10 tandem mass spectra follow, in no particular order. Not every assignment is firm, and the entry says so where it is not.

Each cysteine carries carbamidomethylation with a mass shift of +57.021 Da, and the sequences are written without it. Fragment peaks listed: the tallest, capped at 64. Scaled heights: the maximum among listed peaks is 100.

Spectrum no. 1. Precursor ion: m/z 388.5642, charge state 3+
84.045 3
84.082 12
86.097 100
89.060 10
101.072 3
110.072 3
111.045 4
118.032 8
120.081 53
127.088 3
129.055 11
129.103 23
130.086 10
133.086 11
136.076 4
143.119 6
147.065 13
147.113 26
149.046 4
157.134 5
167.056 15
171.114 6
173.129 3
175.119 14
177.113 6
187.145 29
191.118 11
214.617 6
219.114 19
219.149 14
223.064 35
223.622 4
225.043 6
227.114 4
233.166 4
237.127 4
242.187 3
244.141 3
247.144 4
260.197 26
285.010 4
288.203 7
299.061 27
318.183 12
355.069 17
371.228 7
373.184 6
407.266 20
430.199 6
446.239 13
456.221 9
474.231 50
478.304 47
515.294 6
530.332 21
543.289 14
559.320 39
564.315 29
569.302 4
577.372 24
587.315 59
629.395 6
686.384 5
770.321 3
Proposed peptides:
1) SRETLVAFLK	0.99
Precursor mass error: -0.2 ppm; Observed mass: 1162.671 Da
Matched peaks:
84.045 3 immonium E-H2O
84.082 12 immonium K-NH3
86.097 100 immonium L/I
89.060 10 unknown
101.072 3 unknown
110.072 3 unknown
111.045 4 unknown
118.032 8 unknown
120.081 53 immonium F
127.088 3 unknown
129.055 11 unknown
129.103 23 y1-H2O+
130.086 10 y1-NH3+
133.086 11 unknown
136.076 4 unknown
143.119 6 int VA-CO
147.065 13 unknown
147.113 26 y1+
149.046 4 unknown
157.134 5 unknown
167.056 15 unknown
171.114 6 int VA
173.129 3 unknown
175.119 14 unknown
177.113 6 unknown
187.145 29 unknown
191.118 11 int AF-CO
214.617 6 unknown
219.114 19 int AF
219.149 14 unknown
223.064 35 unknown
223.622 4 unknown
225.043 6 unknown
227.114 4 b2-NH3+
233.166 4 unknown
237.127 4 unknown
242.187 3 y2-H2O+
244.141 3 b2+
247.144 4 unknown
260.197 26 y2+
285.010 4 unknown
288.203 7 unknown
299.061 27 unknown
318.183 12 int VAF
355.069 17 unknown
371.228 7 unknown
373.184 6 b3+
407.266 20 y3+
430.199 6 unknown
446.239 13 a4+
456.221 9 b4-H2O+
474.231 50 b4+
478.304 47 y4+
515.294 6 unknown
530.332 21 unknown
543.289 14 unknown
559.320 39 a5+
564.315 29 unknown
569.302 4 b5-H2O+
577.372 24 y5+
587.315 59 b5+
629.395 6 unknown
686.384 5 b6+
770.321 3 unknown

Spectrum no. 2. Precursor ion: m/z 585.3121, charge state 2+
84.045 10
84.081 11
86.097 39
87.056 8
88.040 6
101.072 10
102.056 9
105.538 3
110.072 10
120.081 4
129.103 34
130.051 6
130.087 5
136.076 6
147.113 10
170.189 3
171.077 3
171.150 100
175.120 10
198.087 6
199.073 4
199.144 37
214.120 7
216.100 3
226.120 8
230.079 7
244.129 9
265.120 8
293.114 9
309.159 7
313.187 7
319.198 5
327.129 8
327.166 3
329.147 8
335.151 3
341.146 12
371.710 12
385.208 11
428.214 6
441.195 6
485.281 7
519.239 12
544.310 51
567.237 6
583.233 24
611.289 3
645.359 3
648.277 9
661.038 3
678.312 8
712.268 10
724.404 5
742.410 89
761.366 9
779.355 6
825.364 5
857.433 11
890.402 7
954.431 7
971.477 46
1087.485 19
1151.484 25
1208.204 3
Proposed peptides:
1) VVNDPTPQTAK	0.99
Precursor mass error: +0.7 ppm; Observed mass: 1168.610 Da
Matched peaks:
84.045 10 immonium Q-NH3
84.081 11 immonium K-NH3
86.097 39 unknown
87.056 8 immonium N
88.040 6 immonium D
101.072 10 immonium Q
102.056 9 unknown
105.538 3 unknown
110.072 10 unknown
120.081 4 unknown
129.103 34 y1-H2O+
130.051 6 unknown
130.087 5 y1-NH3+
136.076 6 unknown
147.113 10 y1+
170.189 3 unknown
171.077 3 unknown
171.150 100 a2+
175.120 10 unknown
198.087 6 unknown
199.073 4 unknown
199.144 37 b2+
214.120 7 int VN
216.100 3 unknown
226.120 8 int PQ
230.079 7 int ND
244.129 9 unknown
265.120 8 unknown
293.114 9 unknown
309.159 7 unknown
313.187 7 b3+
319.198 5 y3+
327.129 8 int NDP
327.166 3 int TPQ
329.147 8 int VND
335.151 3 unknown
341.146 12 unknown
371.710 12 y7++
385.208 11 unknown
428.214 6 b4+
441.195 6 unknown
485.281 7 unknown
519.239 12 unknown
544.310 51 y5+
567.237 6 unknown
583.233 24 unknown
611.289 3 unknown
645.359 3 y6+
648.277 9 unknown
661.038 3 unknown
678.312 8 unknown
712.268 10 unknown
724.404 5 y7-H2O+
742.410 89 y7+
761.366 9 unknown
779.355 6 unknown
825.364 5 unknown
857.433 11 y8+
890.402 7 unknown
954.431 7 unknown
971.477 46 y9+
1087.485 19 unknown
1151.484 25 unknown
1208.204 3 unknown

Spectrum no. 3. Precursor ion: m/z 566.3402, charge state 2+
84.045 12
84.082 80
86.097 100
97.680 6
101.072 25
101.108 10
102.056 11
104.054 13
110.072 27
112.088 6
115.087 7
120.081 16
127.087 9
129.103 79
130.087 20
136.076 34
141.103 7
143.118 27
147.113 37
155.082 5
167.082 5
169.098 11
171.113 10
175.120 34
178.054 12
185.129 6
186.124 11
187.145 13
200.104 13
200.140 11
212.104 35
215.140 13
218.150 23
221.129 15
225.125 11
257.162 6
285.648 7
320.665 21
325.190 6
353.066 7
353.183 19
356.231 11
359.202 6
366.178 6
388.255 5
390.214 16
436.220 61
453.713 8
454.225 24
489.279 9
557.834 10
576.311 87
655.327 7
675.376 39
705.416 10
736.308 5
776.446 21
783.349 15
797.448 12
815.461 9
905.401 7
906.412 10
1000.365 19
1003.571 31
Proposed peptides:
1) KGAVASLTSVAK	0.99
Precursor mass error: -0.1 ppm; Observed mass: 1130.666 Da
Matched peaks:
84.045 12 unknown
84.082 80 immonium K-NH3
86.097 100 immonium L/I
97.680 6 unknown
101.072 25 unknown
101.108 10 a1+
102.056 11 unknown
104.054 13 unknown
110.072 27 unknown
112.088 6 unknown
115.087 7 unknown
120.081 16 unknown
127.087 9 unknown
129.103 79 y1-H2O+
130.087 20 y1-NH3+
136.076 34 unknown
141.103 7 unknown
143.118 27 unknown
147.113 37 y1+
155.082 5 unknown
167.082 5 unknown
169.098 11 b2-NH3+
171.113 10 unknown
175.120 34 unknown
178.054 12 unknown
185.129 6 unknown
186.124 11 b2+
187.145 13 unknown
200.104 13 unknown
200.140 11 y2-H2O+
212.104 35 unknown
215.140 13 unknown
218.150 23 y2+
221.129 15 unknown
225.125 11 unknown
257.162 6 b3+
285.648 7 unknown
320.665 21 unknown
325.190 6 unknown
353.066 7 unknown
353.183 19 unknown
356.231 11 b4+
359.202 6 unknown
366.178 6 unknown
388.255 5 unknown
390.214 16 unknown
436.220 61 unknown
453.713 8 unknown
454.225 24 unknown
489.279 9 unknown
557.834 10 prec-NH3++
576.311 87 unknown
655.327 7 unknown
675.376 39 unknown
705.416 10 y7+
736.308 5 unknown
776.446 21 y8+
783.349 15 unknown
797.448 12 b9-H2O+
815.461 9 b9+
905.401 7 unknown
906.412 10 unknown
1000.365 19 unknown
1003.571 31 y11+

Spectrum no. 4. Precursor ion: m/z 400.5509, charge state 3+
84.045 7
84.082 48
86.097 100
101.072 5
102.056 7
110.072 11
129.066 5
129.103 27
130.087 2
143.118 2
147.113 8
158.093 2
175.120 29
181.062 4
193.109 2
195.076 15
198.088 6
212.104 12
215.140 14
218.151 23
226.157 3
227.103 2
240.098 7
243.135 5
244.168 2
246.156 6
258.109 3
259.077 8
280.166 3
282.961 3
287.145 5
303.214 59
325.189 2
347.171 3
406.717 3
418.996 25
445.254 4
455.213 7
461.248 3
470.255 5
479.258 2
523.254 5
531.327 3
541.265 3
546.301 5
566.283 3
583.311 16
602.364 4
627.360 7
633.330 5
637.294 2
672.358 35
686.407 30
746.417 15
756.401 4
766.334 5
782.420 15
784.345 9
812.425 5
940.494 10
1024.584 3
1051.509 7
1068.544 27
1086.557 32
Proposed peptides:
1) ELAAQIGENVR	0.35
2) LFTRYTPSSK	0.05
3) another sequence or form	0.60
More than one peptide fits the precursor and some of the fragments.
Observed mass: 1198.631 Da
Matched peaks (first sequence):
84.045 7 immonium E-H2O
84.082 48 unknown
86.097 100 immonium L/I
101.072 5 immonium Q
102.056 7 a1+
110.072 11 unknown
129.066 5 unknown
129.103 27 unknown
130.087 2 unknown
143.118 2 unknown
147.113 8 unknown
158.093 2 y1-NH3+
175.120 29 y1+
181.062 4 unknown
193.109 2 unknown
195.076 15 unknown
198.088 6 unknown
212.104 12 unknown
215.140 14 a2+
218.151 23 unknown
226.157 3 unknown
227.103 2 unknown
240.098 7 unknown
243.135 5 b2+
244.168 2 unknown
246.156 6 unknown
258.109 3 unknown
259.077 8 unknown
280.166 3 unknown
282.961 3 unknown
287.145 5 unknown
303.214 59 unknown
325.189 2 unknown
347.171 3 unknown
406.717 3 unknown
418.996 25 unknown
445.254 4 unknown
455.213 7 unknown
461.248 3 unknown
470.255 5 y9-H2O++
479.258 2 y9++
523.254 5 unknown
531.327 3 unknown
541.265 3 unknown
546.301 5 unknown
566.283 3 unknown
583.311 16 unknown
602.364 4 unknown
627.360 7 unknown
633.330 5 unknown
637.294 2 unknown
672.358 35 unknown
686.407 30 unknown
746.417 15 unknown
756.401 4 unknown
766.334 5 unknown
782.420 15 unknown
784.345 9 unknown
812.425 5 b8+
940.494 10 y9-NH3+
1024.584 3 unknown
1051.509 7 unknown
1068.544 27 unknown
1086.557 32 unknown

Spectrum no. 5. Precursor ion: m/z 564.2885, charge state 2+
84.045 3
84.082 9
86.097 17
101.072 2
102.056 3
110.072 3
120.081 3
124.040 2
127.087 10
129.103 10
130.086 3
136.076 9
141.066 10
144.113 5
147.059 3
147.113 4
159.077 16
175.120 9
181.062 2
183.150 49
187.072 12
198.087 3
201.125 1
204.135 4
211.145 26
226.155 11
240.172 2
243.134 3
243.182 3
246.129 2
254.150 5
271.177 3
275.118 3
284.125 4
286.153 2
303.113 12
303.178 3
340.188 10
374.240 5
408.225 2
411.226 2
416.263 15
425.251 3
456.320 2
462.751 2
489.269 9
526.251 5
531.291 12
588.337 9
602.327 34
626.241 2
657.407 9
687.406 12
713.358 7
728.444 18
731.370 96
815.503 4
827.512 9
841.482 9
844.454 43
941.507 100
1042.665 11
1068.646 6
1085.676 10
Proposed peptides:
1) GEPLEADIQR	0.99
Precursor mass error: +0.5 ppm; Observed mass: 1126.562 Da
Matched peaks:
84.045 3 immonium E-H2O
84.082 9 unknown
86.097 17 immonium L/I
101.072 2 immonium Q
102.056 3 immonium E
110.072 3 unknown
120.081 3 unknown
124.040 2 unknown
127.087 10 unknown
129.103 10 unknown
130.086 3 unknown
136.076 9 unknown
141.066 10 unknown
144.113 5 unknown
147.059 3 unknown
147.113 4 unknown
159.077 16 a2+
175.120 9 y1+
181.062 2 unknown
183.150 49 int PL-CO
187.072 12 b2+
198.087 3 unknown
201.125 1 unknown
204.135 4 unknown
211.145 26 int PL
226.155 11 unknown
240.172 2 unknown
243.134 3 int LE
243.182 3 unknown
246.129 2 unknown
254.150 5 unknown
271.177 3 unknown
275.118 3 unknown
284.125 4 b3+
286.153 2 y2-NH3+
303.113 12 unknown
303.178 3 y2+
340.188 10 int EPL
374.240 5 unknown
408.225 2 unknown
411.226 2 int PLEA
416.263 15 y3+
425.251 3 unknown
456.320 2 unknown
462.751 2 unknown
489.269 9 unknown
526.251 5 b5+
531.291 12 y4+
588.337 9 unknown
602.327 34 y5+
626.241 2 unknown
657.407 9 unknown
687.406 12 unknown
713.358 7 y6-H2O+
728.444 18 unknown
731.370 96 y6+
815.503 4 unknown
827.512 9 unknown
841.482 9 unknown
844.454 43 y7+
941.507 100 y8+
1042.665 11 unknown
1068.646 6 unknown
1085.676 10 unknown

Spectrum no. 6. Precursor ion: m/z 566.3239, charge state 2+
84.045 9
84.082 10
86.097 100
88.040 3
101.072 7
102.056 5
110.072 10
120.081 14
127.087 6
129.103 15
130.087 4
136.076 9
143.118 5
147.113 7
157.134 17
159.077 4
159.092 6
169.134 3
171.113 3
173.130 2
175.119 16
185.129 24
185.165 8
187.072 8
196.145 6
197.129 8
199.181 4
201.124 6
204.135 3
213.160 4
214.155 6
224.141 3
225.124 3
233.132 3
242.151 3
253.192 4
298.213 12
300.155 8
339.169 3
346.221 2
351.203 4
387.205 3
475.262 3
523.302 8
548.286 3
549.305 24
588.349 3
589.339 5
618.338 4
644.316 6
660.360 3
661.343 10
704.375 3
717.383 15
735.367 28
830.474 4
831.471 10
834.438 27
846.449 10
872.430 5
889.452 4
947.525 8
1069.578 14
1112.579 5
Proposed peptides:
1) ALIVGEPTFGK	0.99
Precursor mass error: -0.3 ppm; Observed mass: 1130.633 Da
Matched peaks:
84.045 9 immonium E-H2O
84.082 10 immonium K-NH3
86.097 100 immonium L/I
88.040 3 unknown
101.072 7 unknown
102.056 5 immonium E
110.072 10 unknown
120.081 14 immonium F
127.087 6 unknown
129.103 15 y1-H2O+
130.087 4 y1-NH3+
136.076 9 unknown
143.118 5 unknown
147.113 7 y1+
157.134 17 a2+
159.077 4 int GE-CO
159.092 6 unknown
169.134 3 unknown
171.113 3 unknown
173.130 2 unknown
175.119 16 unknown
185.129 24 b2+
185.165 8 int IV-CO
187.072 8 int GE
196.145 6 unknown
197.129 8 unknown
199.181 4 unknown
201.124 6 unknown
204.135 3 y2+
213.160 4 int IV
214.155 6 unknown
224.141 3 unknown
225.124 3 unknown
233.132 3 unknown
242.151 3 unknown
253.192 4 unknown
298.213 12 b3+
300.155 8 unknown
339.169 3 unknown
346.221 2 unknown
351.203 4 y3+
387.205 3 unknown
475.262 3 unknown
523.302 8 unknown
548.286 3 unknown
549.305 24 y5+
588.349 3 unknown
589.339 5 unknown
618.338 4 unknown
644.316 6 unknown
660.360 3 unknown
661.343 10 unknown
704.375 3 unknown
717.383 15 unknown
735.367 28 y7+
830.474 4 unknown
831.471 10 unknown
834.438 27 y8+
846.449 10 unknown
872.430 5 unknown
889.452 4 unknown
947.525 8 y9+
1069.578 14 unknown
1112.579 5 unknown

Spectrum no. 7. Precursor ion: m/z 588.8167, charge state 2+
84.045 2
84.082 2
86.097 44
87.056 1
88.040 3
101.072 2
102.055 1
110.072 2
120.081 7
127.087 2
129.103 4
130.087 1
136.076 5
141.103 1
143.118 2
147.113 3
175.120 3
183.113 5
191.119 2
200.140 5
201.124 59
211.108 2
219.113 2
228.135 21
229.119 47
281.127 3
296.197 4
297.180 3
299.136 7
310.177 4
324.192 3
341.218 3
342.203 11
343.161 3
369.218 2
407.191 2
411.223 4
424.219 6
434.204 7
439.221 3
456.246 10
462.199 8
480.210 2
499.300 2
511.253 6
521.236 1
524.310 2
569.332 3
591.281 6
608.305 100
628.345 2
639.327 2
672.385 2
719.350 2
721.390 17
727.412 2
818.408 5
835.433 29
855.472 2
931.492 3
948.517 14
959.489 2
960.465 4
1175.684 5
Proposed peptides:
1) DLLNIPSNYK	0.99
Precursor mass error: +0.2 ppm; Observed mass: 1175.619 Da
Matched peaks:
84.045 2 unknown
84.082 2 immonium K-NH3
86.097 44 immonium L/I
87.056 1 immonium N
88.040 3 a1+
101.072 2 unknown
102.055 1 unknown
110.072 2 unknown
120.081 7 unknown
127.087 2 unknown
129.103 4 y1-H2O+
130.087 1 y1-NH3+
136.076 5 immonium Y
141.103 1 unknown
143.118 2 unknown
147.113 3 y1+
175.120 3 unknown
183.113 5 unknown
191.119 2 unknown
200.140 5 int LN-CO
201.124 59 a2+
211.108 2 b2-H2O+
219.113 2 unknown
228.135 21 int LN
229.119 47 b2+
281.127 3 int PSN-H2O
296.197 4 unknown
297.180 3 unknown
299.136 7 int PSN
310.177 4 y2+
324.192 3 b3-H2O+
341.218 3 int LLN
342.203 11 b3+
343.161 3 unknown
369.218 2 unknown
407.191 2 y3-NH3+
411.223 4 unknown
424.219 6 y3+
434.204 7 unknown
439.221 3 b4-NH3+
456.246 10 b4+
462.199 8 int PSNY
480.210 2 unknown
499.300 2 unknown
511.253 6 y4+
521.236 1 unknown
524.310 2 unknown
569.332 3 b5+
591.281 6 y5-NH3+
608.305 100 y5+
628.345 2 unknown
639.327 2 unknown
672.385 2 unknown
719.350 2 unknown
721.390 17 y6+
727.412 2 unknown
818.408 5 y7-NH3+
835.433 29 y7+
855.472 2 unknown
931.492 3 y8-NH3+
948.517 14 y8+
959.489 2 unknown
960.465 4 unknown
1175.684 5 unknown

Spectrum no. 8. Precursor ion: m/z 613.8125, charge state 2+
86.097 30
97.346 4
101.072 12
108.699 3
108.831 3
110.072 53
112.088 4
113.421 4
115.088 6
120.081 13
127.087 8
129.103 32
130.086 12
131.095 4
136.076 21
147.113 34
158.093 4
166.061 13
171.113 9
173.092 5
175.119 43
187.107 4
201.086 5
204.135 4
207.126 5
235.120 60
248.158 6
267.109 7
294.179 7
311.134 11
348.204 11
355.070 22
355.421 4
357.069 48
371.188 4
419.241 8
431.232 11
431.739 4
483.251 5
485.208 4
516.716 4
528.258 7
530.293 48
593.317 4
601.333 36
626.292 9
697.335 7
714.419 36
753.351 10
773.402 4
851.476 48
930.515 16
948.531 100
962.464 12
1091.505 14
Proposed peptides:
1) YDPHLAPGTQK	0.99
Precursor mass error: +1.1 ppm; Observed mass: 1225.610 Da
Matched peaks:
86.097 30 immonium L/I
97.346 4 unknown
101.072 12 immonium Q
108.699 3 unknown
108.831 3 unknown
110.072 53 immonium H
112.088 4 unknown
113.421 4 unknown
115.088 6 unknown
120.081 13 unknown
127.087 8 unknown
129.103 32 y1-H2O+
130.086 12 y1-NH3+
131.095 4 unknown
136.076 21 immonium Y
147.113 34 y1+
158.093 4 unknown
166.061 13 unknown
171.113 9 unknown
173.092 5 unknown
175.119 43 unknown
187.107 4 unknown
201.086 5 unknown
204.135 4 unknown
207.126 5 int PH-CO
235.120 60 int PH
248.158 6 unknown
267.109 7 unknown
294.179 7 unknown
311.134 11 unknown
348.204 11 int PHL
355.070 22 unknown
355.421 4 unknown
357.069 48 unknown
371.188 4 unknown
419.241 8 int PHLA
431.232 11 unknown
431.739 4 unknown
483.251 5 unknown
485.208 4 unknown
516.716 4 unknown
528.258 7 unknown
530.293 48 y5+
593.317 4 unknown
601.333 36 y6+
626.292 9 b5+
697.335 7 b6+
714.419 36 y7+
753.351 10 unknown
773.402 4 unknown
851.476 48 y8+
930.515 16 y9-H2O+
948.531 100 y9+
962.464 12 unknown
1091.505 14 unknown

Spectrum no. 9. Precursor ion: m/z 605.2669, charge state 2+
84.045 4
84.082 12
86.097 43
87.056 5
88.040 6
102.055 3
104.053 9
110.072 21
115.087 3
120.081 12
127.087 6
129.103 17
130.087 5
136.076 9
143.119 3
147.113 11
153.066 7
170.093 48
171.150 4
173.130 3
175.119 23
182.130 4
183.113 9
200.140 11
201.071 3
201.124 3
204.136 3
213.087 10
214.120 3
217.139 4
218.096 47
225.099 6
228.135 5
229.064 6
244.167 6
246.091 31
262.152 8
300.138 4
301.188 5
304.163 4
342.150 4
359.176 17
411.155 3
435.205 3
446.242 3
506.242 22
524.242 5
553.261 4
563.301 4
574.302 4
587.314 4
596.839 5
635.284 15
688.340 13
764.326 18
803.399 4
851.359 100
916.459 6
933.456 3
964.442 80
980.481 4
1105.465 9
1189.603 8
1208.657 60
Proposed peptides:
1) NMLSEEAMER	0.99
Precursor mass error: +2.2 ppm; Observed mass: 1208.519 Da
Matched peaks:
84.045 4 immonium E-H2O
84.082 12 unknown
86.097 43 immonium L/I
87.056 5 a1+
88.040 6 unknown
102.055 3 immonium E
104.053 9 immonium M
110.072 21 unknown
115.087 3 unknown
120.081 12 unknown
127.087 6 unknown
129.103 17 unknown
130.087 5 unknown
136.076 9 unknown
143.119 3 unknown
147.113 11 unknown
153.066 7 unknown
170.093 48 unknown
171.150 4 unknown
173.130 3 int LS-CO
175.119 23 y1+
182.130 4 unknown
183.113 9 int LS-H2O
200.140 11 unknown
201.071 3 unknown
201.124 3 int LS
204.136 3 unknown
213.087 10 unknown
214.120 3 unknown
217.139 4 unknown
218.096 47 a2+
225.099 6 unknown
228.135 5 unknown
229.064 6 b2-NH3+
244.167 6 unknown
246.091 31 b2+
262.152 8 unknown
300.138 4 unknown
301.188 5 unknown
304.163 4 y2+
342.150 4 b3-NH3+
359.176 17 b3+
411.155 3 unknown
435.205 3 y3+
446.242 3 unknown
506.242 22 y4+
524.242 5 unknown
553.261 4 unknown
563.301 4 unknown
574.302 4 unknown
587.314 4 unknown
596.839 5 unknown
635.284 15 y5+
688.340 13 unknown
764.326 18 y6+
803.399 4 unknown
851.359 100 y7+
916.459 6 unknown
933.456 3 unknown
964.442 80 y8+
980.481 4 unknown
1105.465 9 unknown
1189.603 8 unknown
1208.657 60 unknown

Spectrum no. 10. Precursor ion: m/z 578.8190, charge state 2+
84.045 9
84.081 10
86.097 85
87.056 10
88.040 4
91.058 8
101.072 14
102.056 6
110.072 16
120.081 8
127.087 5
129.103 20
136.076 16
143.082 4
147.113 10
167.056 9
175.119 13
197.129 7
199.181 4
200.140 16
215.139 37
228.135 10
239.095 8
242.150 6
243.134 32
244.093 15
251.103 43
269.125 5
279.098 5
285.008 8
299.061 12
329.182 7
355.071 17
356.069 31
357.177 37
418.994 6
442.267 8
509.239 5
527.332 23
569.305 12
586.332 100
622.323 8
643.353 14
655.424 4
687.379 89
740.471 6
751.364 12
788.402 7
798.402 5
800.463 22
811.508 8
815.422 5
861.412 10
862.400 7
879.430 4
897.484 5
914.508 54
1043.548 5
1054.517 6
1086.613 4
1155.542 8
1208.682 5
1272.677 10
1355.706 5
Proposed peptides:
1) LENITPVQSR	0.99
Precursor mass error: -1.2 ppm; Observed mass: 1155.623 Da
Matched peaks:
84.045 9 immonium E-H2O
84.081 10 unknown
86.097 85 immonium L/I
87.056 10 immonium N
88.040 4 unknown
91.058 8 unknown
101.072 14 immonium Q
102.056 6 immonium E
110.072 16 unknown
120.081 8 unknown
127.087 5 unknown
129.103 20 unknown
136.076 16 unknown
143.082 4 unknown
147.113 10 unknown
167.056 9 unknown
175.119 13 y1+
197.129 7 int PV
199.181 4 unknown
200.140 16 int NI-CO
215.139 37 a2+
228.135 10 int NI
239.095 8 unknown
242.150 6 unknown
243.134 32 b2+
244.093 15 int EN
251.103 43 unknown
269.125 5 unknown
279.098 5 unknown
285.008 8 unknown
299.061 12 unknown
329.182 7 a3+
355.071 17 unknown
356.069 31 unknown
357.177 37 b3+
418.994 6 unknown
442.267 8 unknown
509.239 5 unknown
527.332 23 unknown
569.305 12 y5-NH3+
586.332 100 y5+
622.323 8 unknown
643.353 14 unknown
655.424 4 unknown
687.379 89 y6+
740.471 6 unknown
751.364 12 unknown
788.402 7 unknown
798.402 5 unknown
800.463 22 y7+
811.508 8 unknown
815.422 5 unknown
861.412 10 unknown
862.400 7 unknown
879.430 4 unknown
897.484 5 y8-NH3+
914.508 54 y8+
1043.548 5 y9+
1054.517 6 unknown
1086.613 4 unknown
1155.542 8 unknown
1208.682 5 unknown
1272.677 10 unknown
1355.706 5 unknown

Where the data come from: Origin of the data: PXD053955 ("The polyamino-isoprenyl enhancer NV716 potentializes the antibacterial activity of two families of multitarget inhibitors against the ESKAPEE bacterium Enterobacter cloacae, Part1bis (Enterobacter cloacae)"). Sample from Enterobacter cloacae. Protein cleavage by trypsin. The peptides were measured on Q Exactive Plus. The software merged each recognised isotope cluster into one peak at charge 1.